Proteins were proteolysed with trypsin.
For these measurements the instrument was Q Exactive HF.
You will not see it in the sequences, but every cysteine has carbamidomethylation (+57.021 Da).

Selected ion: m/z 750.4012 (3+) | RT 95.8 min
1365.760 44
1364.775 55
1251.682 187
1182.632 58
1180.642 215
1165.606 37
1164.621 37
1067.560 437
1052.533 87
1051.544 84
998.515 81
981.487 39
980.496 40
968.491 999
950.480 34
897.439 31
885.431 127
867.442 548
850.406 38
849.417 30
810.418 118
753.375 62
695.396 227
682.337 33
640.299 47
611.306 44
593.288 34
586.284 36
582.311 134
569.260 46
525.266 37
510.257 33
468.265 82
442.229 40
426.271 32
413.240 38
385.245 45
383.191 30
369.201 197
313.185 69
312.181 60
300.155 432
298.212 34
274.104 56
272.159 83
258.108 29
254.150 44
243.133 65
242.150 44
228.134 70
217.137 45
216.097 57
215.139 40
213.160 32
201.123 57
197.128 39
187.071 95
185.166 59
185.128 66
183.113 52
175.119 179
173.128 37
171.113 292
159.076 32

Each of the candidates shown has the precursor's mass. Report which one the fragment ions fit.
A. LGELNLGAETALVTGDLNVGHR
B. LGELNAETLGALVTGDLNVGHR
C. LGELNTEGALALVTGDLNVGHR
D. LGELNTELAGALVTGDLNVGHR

Answer: C (LGELNTEGALALVTGDLNVGHR).

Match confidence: 99%
Assigned peaks: y(9) at 968.49, y(8) at 867.44, y(10) at 1067.56, b(3) at 300.16, b(2) at 171.11, y(6) at 695.40, y(11) at 1180.64, y(3) at 369.20, y(12) at 1251.68, y(1) at 175.12, y(5) at 582.31, b(9) at 885.43, y(7) at 810.42, internal GE at 187.07, b(11)-NH3 at 1052.53, b(11)-H2O at 1051.54, a(3) at 272.16, y(4) at 468.27, b(10) at 998.52, internal LN at 228.13, internal GALA at 313.19, internal AL at 185.13, internal EL at 243.13, y(2) at 312.18, internal LV-CO at 185.17, b(12) at 1182.63, internal VT at 201.12, internal NT at 216.10, internal TGD at 274.10, y(13) at 1364.78, internal VT-H2O at 183.11, a(4) at 385.25, internal GAL at 242.15, b(6)-NH3 at 611.31, internal DLNV at 442.23, b(10)-H2O at 980.50, internal EL-CO at 215.14, b(10)-NH3 at 981.49, b(4) at 413.24, internal VT-CO at 173.13, b(12)-H2O at 1164.62, b(12)-NH3 at 1165.61, internal LAL at 298.21, y(9)-H2O at 950.48, b(5)-NH3 at 510.26, internal TG at 159.08, internal LV at 213.16, internal EGA at 258.11